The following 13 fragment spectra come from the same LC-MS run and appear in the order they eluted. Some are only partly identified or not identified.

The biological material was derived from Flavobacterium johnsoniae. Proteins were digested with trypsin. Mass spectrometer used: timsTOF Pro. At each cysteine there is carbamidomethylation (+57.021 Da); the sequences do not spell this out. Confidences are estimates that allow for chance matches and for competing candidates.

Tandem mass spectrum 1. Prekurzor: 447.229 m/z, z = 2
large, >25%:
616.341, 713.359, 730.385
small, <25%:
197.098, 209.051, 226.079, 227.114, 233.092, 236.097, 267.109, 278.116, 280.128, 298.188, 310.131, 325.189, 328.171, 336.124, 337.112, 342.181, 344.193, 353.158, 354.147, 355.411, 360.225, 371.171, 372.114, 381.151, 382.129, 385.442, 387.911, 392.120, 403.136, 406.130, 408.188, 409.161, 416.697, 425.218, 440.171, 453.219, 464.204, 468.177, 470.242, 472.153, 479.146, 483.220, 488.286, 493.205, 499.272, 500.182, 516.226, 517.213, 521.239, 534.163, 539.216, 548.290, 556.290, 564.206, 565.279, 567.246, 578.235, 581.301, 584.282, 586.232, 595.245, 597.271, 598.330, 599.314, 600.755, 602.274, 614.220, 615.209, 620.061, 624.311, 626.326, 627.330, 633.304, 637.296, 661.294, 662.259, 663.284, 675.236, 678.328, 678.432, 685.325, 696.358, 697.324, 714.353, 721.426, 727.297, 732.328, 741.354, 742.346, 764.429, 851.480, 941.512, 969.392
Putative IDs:
  YNQQNVK, high, 95%
Mods: none; Residues whose order the peaks leave open: N5-K7
Fragment assignments: 730.385 y6 | 616.341 y5 | 713.359 y6-NH3 | 599.314 y5-NH3 | 488.286 y4 | 360.225 y3 | 278.116 b2 | 516.226 b4-H2O | 342.181 int(QNV) | 371.171 int(NQQ) | 517.213 b4-NH3

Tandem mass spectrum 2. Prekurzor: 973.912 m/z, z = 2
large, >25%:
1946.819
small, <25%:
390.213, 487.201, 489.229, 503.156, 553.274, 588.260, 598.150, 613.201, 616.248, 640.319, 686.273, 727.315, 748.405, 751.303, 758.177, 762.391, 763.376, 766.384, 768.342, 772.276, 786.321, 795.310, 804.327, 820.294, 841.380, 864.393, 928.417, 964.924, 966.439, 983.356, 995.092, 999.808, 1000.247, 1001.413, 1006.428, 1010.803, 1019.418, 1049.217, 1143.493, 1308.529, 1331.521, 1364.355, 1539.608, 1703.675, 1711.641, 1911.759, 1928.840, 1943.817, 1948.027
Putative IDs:
  IEDEESTSQSNSSYNTR, high, 90%
Mods: none; Residues whose order the peaks leave open: I1-E4, S6-T7, S8-Q9, N11-S13, N15-R17
Fragment assignments: 1946.819 precursor | 928.417 y8 | 553.274 y4 | 1143.493 y10 | 616.248 b5 | 841.380 y7 | 390.213 y3 | 804.327 b7 | 1019.418 b9 | 786.321 b7-H2O | 487.201 b4 | 1539.608 b14-H2O | 1001.413 b9-H2O

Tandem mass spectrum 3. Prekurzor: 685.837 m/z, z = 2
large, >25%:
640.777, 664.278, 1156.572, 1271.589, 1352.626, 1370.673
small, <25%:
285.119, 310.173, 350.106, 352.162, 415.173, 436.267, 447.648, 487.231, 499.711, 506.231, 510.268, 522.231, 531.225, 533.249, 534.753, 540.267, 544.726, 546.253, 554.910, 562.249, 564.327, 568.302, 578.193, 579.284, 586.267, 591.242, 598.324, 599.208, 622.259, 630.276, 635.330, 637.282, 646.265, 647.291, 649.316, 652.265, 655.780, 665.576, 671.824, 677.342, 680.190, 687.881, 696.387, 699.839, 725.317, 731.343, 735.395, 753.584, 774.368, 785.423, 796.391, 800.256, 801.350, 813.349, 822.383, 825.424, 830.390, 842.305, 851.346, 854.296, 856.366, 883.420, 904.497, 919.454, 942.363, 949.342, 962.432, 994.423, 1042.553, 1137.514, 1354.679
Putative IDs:
  VDHDGIVLTCNK, high, 90%
Mods: only the fixed ones; Residues whose order the peaks leave open: G5-I6, T9-K12
Fragment assignments: 1370.673 precursor | 1156.572 y10 | 1271.589 y11 | 635.330 y5 | 510.268 y9++ | 522.231 y4 | 352.162 b3 | 904.497 y8 | 637.282 b6

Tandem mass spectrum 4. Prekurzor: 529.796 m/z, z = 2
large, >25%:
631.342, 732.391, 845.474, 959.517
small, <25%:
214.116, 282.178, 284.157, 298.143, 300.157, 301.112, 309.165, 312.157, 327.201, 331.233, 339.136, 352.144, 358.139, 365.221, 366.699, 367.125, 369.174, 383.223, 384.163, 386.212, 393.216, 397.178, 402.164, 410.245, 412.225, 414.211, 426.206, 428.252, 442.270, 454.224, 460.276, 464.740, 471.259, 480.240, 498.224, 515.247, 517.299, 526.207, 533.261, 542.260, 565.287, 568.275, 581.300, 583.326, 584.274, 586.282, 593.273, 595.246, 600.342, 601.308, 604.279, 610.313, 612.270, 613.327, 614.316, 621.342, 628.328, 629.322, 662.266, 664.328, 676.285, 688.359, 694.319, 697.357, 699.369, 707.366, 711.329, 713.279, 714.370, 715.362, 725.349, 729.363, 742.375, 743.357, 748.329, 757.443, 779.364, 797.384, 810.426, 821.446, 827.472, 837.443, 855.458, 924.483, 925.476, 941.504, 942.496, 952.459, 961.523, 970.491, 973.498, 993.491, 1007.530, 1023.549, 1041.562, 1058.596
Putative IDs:
  VNLTNGEIAK, very high, 99%
Mods: none; Residues whose order the peaks leave open: I8-K10
Fragment assignments: 732.391 y7 | 845.474 y8 | 631.342 y6 | 959.517 y9 | 517.299 y5 | 942.496 y9-NH3 | 614.316 y6-NH3 | 715.362 y7-NH3 | 331.233 y3 | 214.116 b2 | 301.112 int(NGE) | 402.164 int(TNGE) | 711.329 b7-NH3 | 827.472 y8-H2O | 471.259 y9-H2O++ | 460.276 y4 | 327.201 b3 | 613.327 y6-H2O | 410.245 b4-H2O | 442.270 y4-H2O | 428.252 b4 | 941.504 y9-H2O | 300.157 int(GEI) | 366.699 y7++ | 581.300 b6-H2O

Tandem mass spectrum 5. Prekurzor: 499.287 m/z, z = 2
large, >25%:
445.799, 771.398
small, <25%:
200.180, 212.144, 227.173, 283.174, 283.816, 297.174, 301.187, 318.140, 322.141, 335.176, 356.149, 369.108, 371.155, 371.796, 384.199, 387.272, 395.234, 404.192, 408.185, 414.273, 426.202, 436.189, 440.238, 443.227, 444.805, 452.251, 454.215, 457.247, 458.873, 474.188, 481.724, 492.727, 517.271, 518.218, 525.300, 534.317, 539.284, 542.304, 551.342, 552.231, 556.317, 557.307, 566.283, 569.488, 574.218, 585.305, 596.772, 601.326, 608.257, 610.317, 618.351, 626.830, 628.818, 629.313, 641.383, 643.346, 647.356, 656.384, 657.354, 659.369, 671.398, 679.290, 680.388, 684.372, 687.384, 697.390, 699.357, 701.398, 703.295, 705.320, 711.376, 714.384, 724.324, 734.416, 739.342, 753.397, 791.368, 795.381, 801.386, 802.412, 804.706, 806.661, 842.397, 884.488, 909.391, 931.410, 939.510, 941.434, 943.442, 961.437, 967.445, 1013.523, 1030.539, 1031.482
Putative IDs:
  LLGGDQLPGK, very high, 99%
Mods: none; Residues whose order the peaks leave open: D5-Q6, P8-K10
Fragment assignments: 771.398 y8 | 884.488 y9 | 301.187 y3 | 227.173 b2 | 714.384 y7 | 697.390 b7 | 566.283 b6-H2O | 525.300 y5-NH3 | 414.273 y4 | 753.397 y8-H2O | 657.354 y6

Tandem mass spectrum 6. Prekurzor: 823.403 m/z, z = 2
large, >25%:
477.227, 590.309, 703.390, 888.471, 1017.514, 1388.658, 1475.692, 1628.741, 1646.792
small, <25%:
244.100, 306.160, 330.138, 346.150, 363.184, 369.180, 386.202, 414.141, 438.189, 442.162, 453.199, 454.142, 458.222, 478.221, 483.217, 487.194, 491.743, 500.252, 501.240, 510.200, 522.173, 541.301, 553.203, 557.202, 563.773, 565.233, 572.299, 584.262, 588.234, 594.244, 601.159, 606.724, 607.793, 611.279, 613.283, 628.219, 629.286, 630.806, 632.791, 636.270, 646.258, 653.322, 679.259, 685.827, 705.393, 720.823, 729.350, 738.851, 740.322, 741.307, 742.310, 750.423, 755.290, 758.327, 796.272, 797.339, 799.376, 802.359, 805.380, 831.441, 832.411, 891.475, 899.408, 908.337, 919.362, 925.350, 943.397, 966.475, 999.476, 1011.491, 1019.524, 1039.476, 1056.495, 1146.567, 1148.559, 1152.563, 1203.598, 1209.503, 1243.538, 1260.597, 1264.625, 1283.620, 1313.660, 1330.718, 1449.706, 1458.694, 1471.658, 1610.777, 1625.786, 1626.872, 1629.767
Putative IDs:
  GISQNEEGQIINGMR, very high, 99%
Mods: none; Residues whose order the peaks leave open: G1-I2
Fragment assignments: 1475.692 y13 | 888.471 y8 | 477.227 y4 | 590.309 y5 | 703.390 y6 | 1388.658 y12 | 1017.514 y9 | 831.441 y7 | 1146.567 y10 | 1260.597 y11 | 363.184 y3 | 758.327 b7 | 1056.495 b10 | 685.827 y12-H2O++ | 943.397 b9 | 629.286 b6 | 483.217 b5-NH3 | 630.806 y11++ | 741.307 b7-NH3 | 1039.476 b10-NH3 | 369.180 b4-NH3 | 611.279 b6-H2O | 386.202 b4 | 330.138 int(SQN) | 729.350 y13-H2O++ | 306.160 y2 | 1283.620 b12 | 797.339 b8-H2O | 500.252 b5 | 1471.658 b14 | 740.322 b7-H2O | 346.150 y3-NH3 | 1152.563 b11-NH3

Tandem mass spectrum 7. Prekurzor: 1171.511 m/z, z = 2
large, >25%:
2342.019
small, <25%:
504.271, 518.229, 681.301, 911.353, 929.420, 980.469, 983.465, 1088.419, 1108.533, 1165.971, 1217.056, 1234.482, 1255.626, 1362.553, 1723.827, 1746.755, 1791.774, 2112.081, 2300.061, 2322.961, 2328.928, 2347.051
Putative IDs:
  VTM[+15.9949]STYSDGEFQPSYEESIR, low, 60%
Fragment assignments: 2342.019 precursor | 980.469 y8 | 1362.553 b12 | 504.271 y4 | 1108.533 y9 | 681.301 b6-H2O | 518.229 b5-H2O | 1234.482 b11

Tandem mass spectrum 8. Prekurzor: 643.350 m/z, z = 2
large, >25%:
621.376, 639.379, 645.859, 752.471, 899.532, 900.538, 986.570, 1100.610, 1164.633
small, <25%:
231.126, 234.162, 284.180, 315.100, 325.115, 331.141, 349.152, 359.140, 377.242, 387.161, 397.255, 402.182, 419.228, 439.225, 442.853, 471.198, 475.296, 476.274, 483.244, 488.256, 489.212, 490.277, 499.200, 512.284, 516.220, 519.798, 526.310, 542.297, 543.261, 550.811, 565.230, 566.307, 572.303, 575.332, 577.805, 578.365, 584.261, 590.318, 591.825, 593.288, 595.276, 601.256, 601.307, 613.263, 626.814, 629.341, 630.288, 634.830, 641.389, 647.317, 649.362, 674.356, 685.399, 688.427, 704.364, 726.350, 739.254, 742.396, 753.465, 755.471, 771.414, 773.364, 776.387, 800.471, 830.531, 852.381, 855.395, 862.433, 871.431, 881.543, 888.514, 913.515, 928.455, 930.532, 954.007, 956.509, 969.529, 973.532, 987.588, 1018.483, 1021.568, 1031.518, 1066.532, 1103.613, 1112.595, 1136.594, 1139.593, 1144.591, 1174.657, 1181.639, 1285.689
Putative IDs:
  NANSFIIEIHK, very high, 99%
Mods: none; Residues whose order the peaks leave open: N1-A2, I7-E8, I9-H10
Fragment assignments: 639.379 y5 | 1100.610 y9 | 752.471 y6 | 986.570 y8 | 899.532 y7 | 621.376 y5-H2O | 550.811 y9++ | 387.161 b4 | 1285.689 precursor | 516.220 b5-H2O | 634.830 precursor-NH3++ | 331.141 int(NSF-H2O) | 397.255 y3 | 647.317 b6 | 630.288 b6-NH3 | 871.431 b8-H2O | 577.805 y10-NH3++ | 1139.593 b10 | 349.152 int(NSF) | 742.396 b7-H2O | 969.529 y8-NH3 | 542.297 y9-NH3++

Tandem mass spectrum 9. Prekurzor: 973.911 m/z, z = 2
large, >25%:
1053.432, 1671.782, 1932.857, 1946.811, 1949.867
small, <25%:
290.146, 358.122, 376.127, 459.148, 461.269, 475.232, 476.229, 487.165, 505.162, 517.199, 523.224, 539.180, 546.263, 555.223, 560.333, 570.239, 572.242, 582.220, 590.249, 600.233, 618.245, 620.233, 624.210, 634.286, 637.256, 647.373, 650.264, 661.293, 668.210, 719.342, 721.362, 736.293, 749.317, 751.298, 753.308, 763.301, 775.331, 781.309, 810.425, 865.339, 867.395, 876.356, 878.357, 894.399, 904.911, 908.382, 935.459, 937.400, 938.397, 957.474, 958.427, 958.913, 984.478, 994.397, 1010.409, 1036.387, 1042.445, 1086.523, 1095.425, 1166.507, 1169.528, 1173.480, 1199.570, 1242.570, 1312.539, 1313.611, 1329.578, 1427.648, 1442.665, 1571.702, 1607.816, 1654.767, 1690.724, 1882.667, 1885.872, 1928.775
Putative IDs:
  EMDELYLDYNDANADR, very high, 99%
Mods: none; Residues whose order the peaks leave open: E1-D3, N13-A14, D15-R16
Fragment assignments: 1946.811 precursor | 1053.432 y9 | 1166.507 y10 | 775.331 y7 | 618.245 b5 | 1329.578 y11 | 781.309 b6 | 938.397 y8 | 600.233 b5-H2O | 505.162 b4 | 763.301 b6-H2O | 546.263 y5 | 894.399 b7 | 590.249 a5 | 661.293 y6 | 475.232 y4 | 1571.702 y13 | 1036.387 y9-NH3 | 1442.665 y12 | 1312.539 y11-NH3 | 290.146 y2

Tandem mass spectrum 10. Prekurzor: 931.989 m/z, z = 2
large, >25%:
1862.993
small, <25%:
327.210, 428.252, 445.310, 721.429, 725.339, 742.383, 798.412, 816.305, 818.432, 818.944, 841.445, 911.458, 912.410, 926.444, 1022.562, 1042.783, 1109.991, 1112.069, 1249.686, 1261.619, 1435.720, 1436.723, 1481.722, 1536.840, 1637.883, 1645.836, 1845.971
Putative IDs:
  NLVTGEQVSVDFEGLKK, high, 90%
Mods: none; Residues whose order the peaks leave open: N1-L2, V3-T4, G5-E6, S9-D11, F12-E13, G14-K17
Fragment assignments: 1862.993 precursor | 818.432 y15++ | 1022.562 y9 | 911.458 b9-NH3 | 742.383 b7 | 445.310 y4 | 841.445 b8 | 721.429 y6 | 1436.723 y13 isotope | 1249.686 y11 | 725.339 b7-NH3 | 1435.720 y13 | 428.252 b4

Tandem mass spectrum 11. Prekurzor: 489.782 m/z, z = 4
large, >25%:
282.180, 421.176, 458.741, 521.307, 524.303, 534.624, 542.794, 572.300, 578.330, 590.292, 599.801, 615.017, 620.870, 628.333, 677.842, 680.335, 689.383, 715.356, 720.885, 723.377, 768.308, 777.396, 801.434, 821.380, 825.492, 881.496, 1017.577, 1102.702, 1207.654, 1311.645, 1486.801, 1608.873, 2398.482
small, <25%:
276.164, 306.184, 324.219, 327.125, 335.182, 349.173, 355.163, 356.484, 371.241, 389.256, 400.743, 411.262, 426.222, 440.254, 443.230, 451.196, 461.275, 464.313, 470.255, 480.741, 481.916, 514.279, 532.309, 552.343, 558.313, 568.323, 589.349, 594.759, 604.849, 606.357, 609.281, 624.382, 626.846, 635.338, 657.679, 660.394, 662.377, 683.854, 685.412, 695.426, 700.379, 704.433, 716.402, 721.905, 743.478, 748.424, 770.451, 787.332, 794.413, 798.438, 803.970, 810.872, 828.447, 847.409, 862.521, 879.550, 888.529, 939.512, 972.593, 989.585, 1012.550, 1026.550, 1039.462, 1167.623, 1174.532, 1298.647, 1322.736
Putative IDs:
  IKIDFRPFIHVEGVSAK, high, 90%
Mods: none; Residues whose order the peaks leave open: K2-I3, F5-F8, I9-H10, V11-E12, G13-K17
Fragment assignments: 1486.801 y13 | 689.383 y7 | 572.300 y6-H2O | 1017.577 b8 | 534.624 y14+++ | 615.017 y16+++ | 801.434 y14++ | 748.424 b12++ | 461.275 y5 | 939.512 y9 | 1322.736 y12-NH3

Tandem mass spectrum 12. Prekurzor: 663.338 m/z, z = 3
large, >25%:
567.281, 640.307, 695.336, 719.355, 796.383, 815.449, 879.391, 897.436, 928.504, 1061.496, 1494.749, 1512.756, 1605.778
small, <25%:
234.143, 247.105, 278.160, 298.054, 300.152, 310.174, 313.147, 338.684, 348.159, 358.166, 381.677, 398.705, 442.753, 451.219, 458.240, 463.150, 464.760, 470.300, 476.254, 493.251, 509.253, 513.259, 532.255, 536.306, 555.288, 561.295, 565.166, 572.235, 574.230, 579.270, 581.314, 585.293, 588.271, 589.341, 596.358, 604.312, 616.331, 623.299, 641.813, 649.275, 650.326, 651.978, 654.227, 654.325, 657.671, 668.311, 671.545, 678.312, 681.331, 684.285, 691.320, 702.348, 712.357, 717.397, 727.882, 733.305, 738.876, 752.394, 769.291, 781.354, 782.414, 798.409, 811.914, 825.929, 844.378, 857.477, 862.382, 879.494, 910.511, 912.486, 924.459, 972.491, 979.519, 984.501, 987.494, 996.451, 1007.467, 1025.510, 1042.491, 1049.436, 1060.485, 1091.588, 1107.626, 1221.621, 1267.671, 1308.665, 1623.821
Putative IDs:
  FSIQPELLYTTQGAEYK, very high, 99%
Mods: none; Residues whose order the peaks leave open: F1-Q4, P5-E6, G13-E15, Y16-K17
Fragment assignments: 897.436 y8 | 796.383 y7 | 567.281 y5 | 928.504 b8 | 695.336 y6 | 1494.749 y13-H2O | 1512.756 y13 | 476.254 b4 | 458.240 b4-H2O | 702.348 b6 | 910.511 b8-H2O | 616.331 int(PELLY) | 1060.485 y9 | 678.312 y6-NH3 | 1623.821 y14-NH3 | 310.174 y2 | 1091.588 b9 | 811.914 y14-H2O++ | 1042.491 y9-H2O | 657.671 precursor-NH3+++ | 555.288 b5-H2O | 798.409 b7-NH3

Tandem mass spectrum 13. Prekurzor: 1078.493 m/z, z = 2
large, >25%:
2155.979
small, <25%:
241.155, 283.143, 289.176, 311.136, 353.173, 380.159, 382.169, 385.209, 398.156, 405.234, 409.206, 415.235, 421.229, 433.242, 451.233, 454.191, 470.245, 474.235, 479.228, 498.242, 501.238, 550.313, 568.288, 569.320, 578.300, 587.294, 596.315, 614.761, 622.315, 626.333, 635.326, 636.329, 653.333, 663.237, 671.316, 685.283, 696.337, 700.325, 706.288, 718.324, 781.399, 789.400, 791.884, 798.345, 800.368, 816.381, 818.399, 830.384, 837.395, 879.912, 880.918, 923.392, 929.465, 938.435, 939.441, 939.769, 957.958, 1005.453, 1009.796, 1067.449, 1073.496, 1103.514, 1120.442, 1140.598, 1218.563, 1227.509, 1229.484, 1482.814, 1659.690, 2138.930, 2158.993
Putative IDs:
  FYSVVGYICETDTFANNR, very high, 99%
Mods: only the fixed ones; Residues whose order the peaks leave open: F1-Y2, C9-E10, D12-F14, A15-R18
Fragment assignments: 2155.979 precursor | 1227.509 y10 | 479.228 b4-H2O | 929.465 b8 | 380.159 b3-H2O | 830.384 y14++ | 596.315 b5 | 816.381 b7 | 283.143 a2 | 578.300 b5-H2O | 474.235 y4 | 653.333 b6 | 938.435 y8 | 635.326 b6-H2O | 311.136 b2 | 879.912 y15++ | 837.395 y7 | 1218.563 b10